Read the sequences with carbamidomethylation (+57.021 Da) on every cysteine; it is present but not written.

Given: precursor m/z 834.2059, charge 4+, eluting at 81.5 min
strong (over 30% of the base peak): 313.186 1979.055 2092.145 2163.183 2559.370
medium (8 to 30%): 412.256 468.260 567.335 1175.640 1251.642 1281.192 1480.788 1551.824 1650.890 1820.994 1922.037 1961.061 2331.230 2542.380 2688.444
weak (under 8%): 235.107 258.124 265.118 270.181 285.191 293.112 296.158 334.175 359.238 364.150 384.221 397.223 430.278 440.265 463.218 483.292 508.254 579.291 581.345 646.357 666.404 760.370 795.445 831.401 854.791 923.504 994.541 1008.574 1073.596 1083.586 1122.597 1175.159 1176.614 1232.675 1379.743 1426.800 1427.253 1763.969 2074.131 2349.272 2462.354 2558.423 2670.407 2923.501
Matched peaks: y(3) (359.238); y(4) (430.278); y(5) (567.335); y(6) (666.404); y(7) (795.445); y(8) (923.504); y(9) (994.541); y(10) (1122.597); y(11) (1251.642); y(12) (1379.743); y(13) (1480.788); y(14) (1551.824); y(15) (1650.890); y(16) (1763.969); y(17) (1820.994); y(18) (1922.037); y(19) (1979.055); y(20) (2092.145); y(21) (2163.183); y(22) (2349.272); y(23) (2462.354); y(24) (2559.370); y(25) (2688.444); b(3) (313.186); b(4) (412.256); b(5) (483.292); b(6) (646.357); y(19)-18 (1961.061); y(20)-18 (2074.131); y(21)-17^2 (1073.596); y(22)-18 (2331.230); y(24)-17 (2542.380); y(25)-18 (2670.407); b(3)-17 (296.158); a(3) (285.191); AY internal (235.107); WA internal (258.124); YE-28 internal (265.118); VVA internal (270.181); YE internal (293.112); VAY internal (334.175); AYE internal (364.150); PIW internal (397.223); VAYE internal (463.218); PIWA internal (468.260); PIWAI internal (581.345)
ID: NVVVAYEPIWAIGTGLVATKEQAQEVHAAIR
Estimated confidence: 99%
Molecular formula: C151H241N41O44; Share of listed intensity explained: 87%; Bonds covered: 26 of 30; From protein: Triosephosphate isomerase (SMACR_02004, A0A8S8ZJU5); Measured neutral mass: 3332.794 Da; Residues the ladder does not order: N1-V3, A29-R31

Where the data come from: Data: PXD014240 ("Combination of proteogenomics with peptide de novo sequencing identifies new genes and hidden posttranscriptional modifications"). Taxonomy: Sordaria macrospora. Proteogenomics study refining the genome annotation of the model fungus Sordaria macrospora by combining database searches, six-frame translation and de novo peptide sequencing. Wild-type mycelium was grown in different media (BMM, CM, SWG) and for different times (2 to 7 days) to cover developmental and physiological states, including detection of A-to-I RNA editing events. Sample conditions: strain: R19027 (wild type); genotype: wild type; genome: PRJNA391581; material: mycelium; time: 7 days; medium: BMM liquid medium; method: trypsin digestion, pH 8. Digestion of the proteins employed trypsin.